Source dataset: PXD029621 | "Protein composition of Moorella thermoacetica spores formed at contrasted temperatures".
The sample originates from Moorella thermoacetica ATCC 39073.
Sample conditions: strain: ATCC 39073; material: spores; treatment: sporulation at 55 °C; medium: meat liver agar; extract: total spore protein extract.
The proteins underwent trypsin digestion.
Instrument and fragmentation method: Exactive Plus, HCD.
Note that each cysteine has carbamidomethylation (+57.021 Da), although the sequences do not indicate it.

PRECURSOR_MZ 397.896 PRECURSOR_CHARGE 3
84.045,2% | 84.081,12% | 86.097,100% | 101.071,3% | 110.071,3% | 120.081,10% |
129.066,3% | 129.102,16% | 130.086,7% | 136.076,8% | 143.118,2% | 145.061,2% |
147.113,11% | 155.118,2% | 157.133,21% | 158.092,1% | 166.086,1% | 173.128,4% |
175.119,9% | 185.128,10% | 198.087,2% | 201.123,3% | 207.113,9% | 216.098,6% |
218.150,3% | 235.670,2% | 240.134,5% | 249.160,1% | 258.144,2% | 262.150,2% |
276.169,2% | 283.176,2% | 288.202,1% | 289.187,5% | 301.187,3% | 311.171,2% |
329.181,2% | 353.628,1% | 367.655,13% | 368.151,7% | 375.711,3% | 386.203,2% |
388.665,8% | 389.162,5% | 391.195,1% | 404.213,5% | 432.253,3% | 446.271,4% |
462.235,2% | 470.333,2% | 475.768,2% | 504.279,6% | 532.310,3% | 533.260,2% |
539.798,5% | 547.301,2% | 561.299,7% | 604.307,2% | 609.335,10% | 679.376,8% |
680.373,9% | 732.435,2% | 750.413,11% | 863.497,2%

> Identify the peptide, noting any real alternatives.
IAGSLAFKDAAK, very strong

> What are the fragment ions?
84.081 Imm-K-NH3 | 86.097 Imm-L/I | 101.071 int AG-CO | 120.081 Imm-F | 129.066 int AG | 129.102 y1-H2O | 130.086 y1-NH3 | 145.061 int GS | 147.113 y1 | 157.133 a2 | 185.128 b2 | 198.087 int AGS-H2O | 201.123 y2-NH3 | 216.098 int AGS | 218.150 y2 | 258.144 y5-NH3²⁺ | 276.169 int FK | 289.187 y3 | 301.187 a4 | 311.171 b4-H2O | 329.181 b4 | 375.711 y7²⁺ | 386.203 y4-H2O | 391.195 int FKD | 404.213 y4 | 432.253 y8²⁺ | 462.235 int AFKD | 475.768 y9²⁺ | 504.279 y10²⁺ | 532.310 y5 | 539.798 y11²⁺ | 679.376 y6 | 750.413 y7 | 863.497 y8

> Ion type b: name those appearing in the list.
b2 and b4.

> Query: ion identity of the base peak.
The peak at m/z 86.097 belongs to Imm-L/I, i.e. the immonium ion of leucine or isoleucine.

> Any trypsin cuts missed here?
The chain stayed uncut after K8, which makes 1.

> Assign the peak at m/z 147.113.
The signal at m/z 147.113 is annotated y1: the last residue (K), charge 1+.